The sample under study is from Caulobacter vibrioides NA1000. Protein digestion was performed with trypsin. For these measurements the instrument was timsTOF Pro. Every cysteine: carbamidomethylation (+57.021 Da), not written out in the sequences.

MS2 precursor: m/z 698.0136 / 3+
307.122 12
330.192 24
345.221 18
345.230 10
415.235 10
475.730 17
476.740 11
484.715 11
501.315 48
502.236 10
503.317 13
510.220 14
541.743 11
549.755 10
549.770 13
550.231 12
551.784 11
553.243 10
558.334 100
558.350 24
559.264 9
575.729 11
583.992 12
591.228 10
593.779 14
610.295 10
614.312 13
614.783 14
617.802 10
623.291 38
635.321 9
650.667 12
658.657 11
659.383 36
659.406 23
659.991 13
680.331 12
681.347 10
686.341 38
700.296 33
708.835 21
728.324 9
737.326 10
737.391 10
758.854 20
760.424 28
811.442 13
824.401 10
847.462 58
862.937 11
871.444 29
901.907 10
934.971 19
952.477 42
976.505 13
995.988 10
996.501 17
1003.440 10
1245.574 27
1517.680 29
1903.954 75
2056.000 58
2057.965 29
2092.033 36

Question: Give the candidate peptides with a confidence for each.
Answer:
- TSYGTLHDQLQ[Deamidated]STTGGVLGR (confidence 99%)

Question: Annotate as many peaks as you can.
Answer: 558.334: y6 | 1903.954: y18 | 847.462: y9 | 501.315: y5 | 952.477: y18^2 | 623.291: b6 | 659.383: y7 | 2092.033: prec | 1517.680: b14-NH3 | 760.424: y8 | 1245.574: b11 | 330.192: y7^2 | 758.854: b14-H2O^2 | 345.221: y3 | 614.783: b11-NH3^2 | 510.220: b5 | 976.505: y10 | 549.770: b10-H2O^2 | 995.988: y19^2 | 415.235: y9-H2O^2 | 502.236: b9^2 | 1003.440: b9 | 635.321: y18^3